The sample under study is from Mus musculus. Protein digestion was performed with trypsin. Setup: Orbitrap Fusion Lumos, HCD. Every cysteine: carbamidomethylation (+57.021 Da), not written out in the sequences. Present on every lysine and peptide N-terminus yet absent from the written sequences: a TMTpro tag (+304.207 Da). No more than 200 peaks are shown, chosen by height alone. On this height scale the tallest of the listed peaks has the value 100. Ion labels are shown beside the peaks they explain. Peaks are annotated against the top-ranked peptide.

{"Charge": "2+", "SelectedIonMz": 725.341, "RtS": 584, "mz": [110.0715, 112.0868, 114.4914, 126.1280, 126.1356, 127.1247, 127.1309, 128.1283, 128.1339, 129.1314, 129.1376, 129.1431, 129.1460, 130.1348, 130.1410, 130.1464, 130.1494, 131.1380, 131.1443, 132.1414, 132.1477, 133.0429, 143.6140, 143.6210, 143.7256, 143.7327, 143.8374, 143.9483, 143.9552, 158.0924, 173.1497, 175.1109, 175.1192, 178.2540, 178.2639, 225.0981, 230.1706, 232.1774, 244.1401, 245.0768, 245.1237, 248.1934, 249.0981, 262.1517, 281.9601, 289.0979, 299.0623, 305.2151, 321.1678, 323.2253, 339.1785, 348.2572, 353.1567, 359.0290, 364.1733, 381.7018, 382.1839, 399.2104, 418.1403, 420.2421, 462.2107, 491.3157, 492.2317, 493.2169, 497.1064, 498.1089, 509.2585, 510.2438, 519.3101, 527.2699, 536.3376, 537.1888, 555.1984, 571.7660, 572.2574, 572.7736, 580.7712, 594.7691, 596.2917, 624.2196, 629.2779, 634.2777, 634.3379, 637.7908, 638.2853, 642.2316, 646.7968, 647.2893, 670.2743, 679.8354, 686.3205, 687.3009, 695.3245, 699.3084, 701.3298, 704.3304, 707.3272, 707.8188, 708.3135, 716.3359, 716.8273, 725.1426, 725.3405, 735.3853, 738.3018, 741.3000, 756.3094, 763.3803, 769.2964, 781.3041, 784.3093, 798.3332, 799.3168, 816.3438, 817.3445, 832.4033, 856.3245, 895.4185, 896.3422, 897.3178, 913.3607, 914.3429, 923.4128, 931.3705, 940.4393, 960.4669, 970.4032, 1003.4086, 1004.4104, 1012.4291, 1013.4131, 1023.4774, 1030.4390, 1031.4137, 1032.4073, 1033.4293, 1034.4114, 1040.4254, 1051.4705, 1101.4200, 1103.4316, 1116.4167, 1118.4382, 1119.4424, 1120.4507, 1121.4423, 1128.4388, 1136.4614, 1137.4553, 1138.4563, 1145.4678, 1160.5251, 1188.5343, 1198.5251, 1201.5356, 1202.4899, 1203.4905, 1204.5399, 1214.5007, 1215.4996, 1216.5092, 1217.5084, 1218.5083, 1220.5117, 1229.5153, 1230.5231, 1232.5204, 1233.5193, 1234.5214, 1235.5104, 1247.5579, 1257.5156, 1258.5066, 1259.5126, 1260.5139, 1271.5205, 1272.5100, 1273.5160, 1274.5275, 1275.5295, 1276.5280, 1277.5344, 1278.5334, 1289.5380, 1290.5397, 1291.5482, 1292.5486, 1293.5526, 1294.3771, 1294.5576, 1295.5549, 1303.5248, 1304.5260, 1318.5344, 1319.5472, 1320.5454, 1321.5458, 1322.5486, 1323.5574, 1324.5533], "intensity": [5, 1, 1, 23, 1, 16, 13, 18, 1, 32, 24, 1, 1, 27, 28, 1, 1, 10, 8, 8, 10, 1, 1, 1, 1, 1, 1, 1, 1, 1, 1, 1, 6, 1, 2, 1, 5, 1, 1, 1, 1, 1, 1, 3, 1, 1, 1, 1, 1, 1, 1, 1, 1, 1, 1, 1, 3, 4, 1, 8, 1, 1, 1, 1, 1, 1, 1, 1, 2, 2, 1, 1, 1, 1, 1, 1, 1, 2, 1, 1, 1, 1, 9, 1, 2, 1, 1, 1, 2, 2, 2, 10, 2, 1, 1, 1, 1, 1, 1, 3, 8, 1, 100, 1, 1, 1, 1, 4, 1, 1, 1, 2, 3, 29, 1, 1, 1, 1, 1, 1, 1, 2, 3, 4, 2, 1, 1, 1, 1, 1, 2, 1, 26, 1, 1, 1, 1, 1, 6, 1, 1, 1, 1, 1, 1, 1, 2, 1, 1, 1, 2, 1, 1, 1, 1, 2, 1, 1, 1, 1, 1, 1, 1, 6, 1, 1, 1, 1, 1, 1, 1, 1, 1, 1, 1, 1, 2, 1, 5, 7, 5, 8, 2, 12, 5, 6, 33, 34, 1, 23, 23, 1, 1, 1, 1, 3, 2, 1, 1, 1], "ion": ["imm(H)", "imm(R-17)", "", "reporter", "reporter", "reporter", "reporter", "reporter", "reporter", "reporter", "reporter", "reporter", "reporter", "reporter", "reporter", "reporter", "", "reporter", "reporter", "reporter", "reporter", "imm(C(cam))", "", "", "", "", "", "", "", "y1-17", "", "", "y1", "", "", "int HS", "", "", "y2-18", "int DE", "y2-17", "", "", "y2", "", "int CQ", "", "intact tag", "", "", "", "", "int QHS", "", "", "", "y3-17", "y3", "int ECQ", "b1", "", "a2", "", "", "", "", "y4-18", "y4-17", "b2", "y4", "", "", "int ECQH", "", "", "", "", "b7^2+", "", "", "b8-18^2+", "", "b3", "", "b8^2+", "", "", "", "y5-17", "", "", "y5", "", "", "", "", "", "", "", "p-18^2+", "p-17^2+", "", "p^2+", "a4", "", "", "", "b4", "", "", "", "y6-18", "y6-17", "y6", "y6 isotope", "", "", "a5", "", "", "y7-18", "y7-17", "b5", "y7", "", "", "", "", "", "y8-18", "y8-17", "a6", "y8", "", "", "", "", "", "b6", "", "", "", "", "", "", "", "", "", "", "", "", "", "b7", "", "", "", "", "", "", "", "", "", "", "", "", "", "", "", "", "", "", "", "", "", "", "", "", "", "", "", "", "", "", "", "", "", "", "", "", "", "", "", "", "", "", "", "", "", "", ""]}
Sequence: DVDECQHSR 99%
Chemical formula: C51[13C]7H93N17[15N]2O22S; Theoretical neutral mass: 1448.6639 Da; Explained intensity: 64%; Cleavages seen: 8 of 8; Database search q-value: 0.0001; Protein: Nidogen-1 (Nid1, P10493); Position in protein: 800-808; Measured neutral mass: 1448.667 Da; Order not shown by the fragments: none